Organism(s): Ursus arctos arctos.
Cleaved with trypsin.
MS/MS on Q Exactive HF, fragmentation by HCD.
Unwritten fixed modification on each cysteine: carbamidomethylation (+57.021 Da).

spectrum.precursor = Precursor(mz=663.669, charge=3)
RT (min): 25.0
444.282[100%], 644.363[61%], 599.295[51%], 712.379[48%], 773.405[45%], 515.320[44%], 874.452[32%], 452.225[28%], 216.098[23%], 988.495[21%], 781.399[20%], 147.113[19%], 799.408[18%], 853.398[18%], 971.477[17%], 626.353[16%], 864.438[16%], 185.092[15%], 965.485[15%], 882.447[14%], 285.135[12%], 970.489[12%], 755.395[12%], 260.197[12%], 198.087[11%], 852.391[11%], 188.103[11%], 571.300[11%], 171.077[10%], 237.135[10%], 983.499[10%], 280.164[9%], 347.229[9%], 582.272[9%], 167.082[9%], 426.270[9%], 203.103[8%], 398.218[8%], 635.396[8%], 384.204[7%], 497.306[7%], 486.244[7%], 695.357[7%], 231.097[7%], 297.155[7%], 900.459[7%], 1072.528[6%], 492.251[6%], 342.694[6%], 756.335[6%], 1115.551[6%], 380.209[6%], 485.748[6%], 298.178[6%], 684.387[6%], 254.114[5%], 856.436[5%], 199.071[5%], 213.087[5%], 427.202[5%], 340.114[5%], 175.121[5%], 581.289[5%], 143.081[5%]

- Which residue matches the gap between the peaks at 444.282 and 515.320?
  Spacing 71.038 -> alanine (A), residue mass 71.037.

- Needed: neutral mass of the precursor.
  The neutral mass is 1987.985 Da, from (m/z − 1.00728) × 3.

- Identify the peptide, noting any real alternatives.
  * NTVHFISTTNTEEAPSLK (near certain, 99%)

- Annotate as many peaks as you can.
  - y1, 147.113
- PS-H2O internal, 167.082
- PS internal, 185.092
- a2, 188.103
- b2-H2O, 198.087
- b2-NH3, 199.071
- TT internal, 203.103
- TE-H2O internal, 213.087
- b2, 216.098
- TE internal, 231.097
- VH internal, 237.135
- y2, 260.197
- PSL-H2O internal, 280.164
- HF internal, 285.135
- b3-H2O, 297.155
- PSL internal, 298.178
- y3, 347.229
- VHF internal, 384.204
- HFI internal, 398.218
- y4-H2O, 426.270
- y4, 444.282
- b4, 452.225
- y9-H2O 2+, 485.748
- b9-H2O 2+, 492.251
- y5-H2O, 497.306
- y5, 515.320
- a5, 571.300
- b5-H2O, 581.289
- b5-NH3, 582.272
- b5, 599.295
- y6-H2O, 626.353
- y6, 644.363
- a6, 684.387
- b6-NH3, 695.357
- b6, 712.379
- y7-H2O, 755.395
- y7, 773.405
- b7-H2O, 781.399
- b7, 799.408
- y8-H2O, 856.436
- y8, 874.452
- b8-H2O, 882.447
- b8, 900.459
- y9-H2O, 970.489
- y9-NH3, 971.477
- b9-H2O, 983.499
- y9, 988.495
- b10, 1115.551

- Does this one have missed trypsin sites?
  None were missed.